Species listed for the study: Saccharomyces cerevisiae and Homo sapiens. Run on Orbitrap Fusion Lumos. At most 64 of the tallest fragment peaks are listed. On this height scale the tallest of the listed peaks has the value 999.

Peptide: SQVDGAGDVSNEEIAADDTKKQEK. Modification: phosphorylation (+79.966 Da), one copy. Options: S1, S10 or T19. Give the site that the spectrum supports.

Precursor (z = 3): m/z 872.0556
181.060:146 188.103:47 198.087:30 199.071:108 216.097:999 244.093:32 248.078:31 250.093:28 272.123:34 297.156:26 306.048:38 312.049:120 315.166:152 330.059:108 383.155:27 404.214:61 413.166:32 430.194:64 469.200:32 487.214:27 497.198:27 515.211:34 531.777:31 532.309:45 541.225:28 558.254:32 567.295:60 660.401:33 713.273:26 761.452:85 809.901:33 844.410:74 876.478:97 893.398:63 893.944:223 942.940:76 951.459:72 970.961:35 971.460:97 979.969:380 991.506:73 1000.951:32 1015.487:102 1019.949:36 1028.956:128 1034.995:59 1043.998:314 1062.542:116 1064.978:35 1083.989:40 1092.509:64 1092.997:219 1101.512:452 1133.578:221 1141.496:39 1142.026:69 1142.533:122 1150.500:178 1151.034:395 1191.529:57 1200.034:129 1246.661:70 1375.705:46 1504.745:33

The fragment evidence, b_2 at 216.097, b_3 at 315.166 and y_21 2+ at 1150.500, agrees with S10 but not with S1. Looking at y_7 at 876.478, y_9 at 1062.542 and y_10 at 1133.578, the match is with S10, not with T19. The modified site is S10, giving SQVDGAGDVS[Phospho]NEEIAADDTKKQEK.

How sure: almost certain
Fragment assignments:
* 188.10 = a_2
* 198.09 = b_2-H2O
* 199.07 = b_2-NH3
* 216.10 = b_2
* 244.09 = int. NE
* 272.12 = int. VDG
* 297.16 = b_3-H2O
* 315.17 = b_3
* 404.21 = y_3
* 413.17 = b_4-NH3
* 430.19 = b_4
* 469.20 = b_5-H2O
* 487.21 = b_5
* 531.78 = y_9 2+
* 532.31 = y_4
* 541.23 = b_6-NH3
* 558.25 = b_6
* 567.30 = y_10 2+
* 660.40 = y_5
* 713.27 = b_8-NH3
* 761.45 = y_6
* 809.90 = y_14 2+
* 844.41 = y_15-H3PO4 2+
* 876.48 = y_7
* 893.40 = y_15 2+
* 893.94 = y_16-H3PO4 2+
* 942.94 = y_16 2+
* 951.46 = y_17-H3PO4 2+
* 979.97 = y_18-H3PO4 2+
* 991.51 = y_8
* 1015.49 = y_19-H3PO4 2+
* 1019.95 = y_18-H2O 2+
* 1028.96 = y_18 2+
* 1044.00 = y_20-H3PO4 2+
* 1062.54 = y_9
* 1083.99 = y_20-H2O 2+
* 1101.51 = y_21-H3PO4 2+
* 1133.58 = y_10
* 1150.50 = y_21 2+
* 1191.53 = y_22-NH3 2+
* 1200.03 = y_22 2+
* 1246.66 = y_11
* 1375.71 = y_12
* 1504.75 = y_13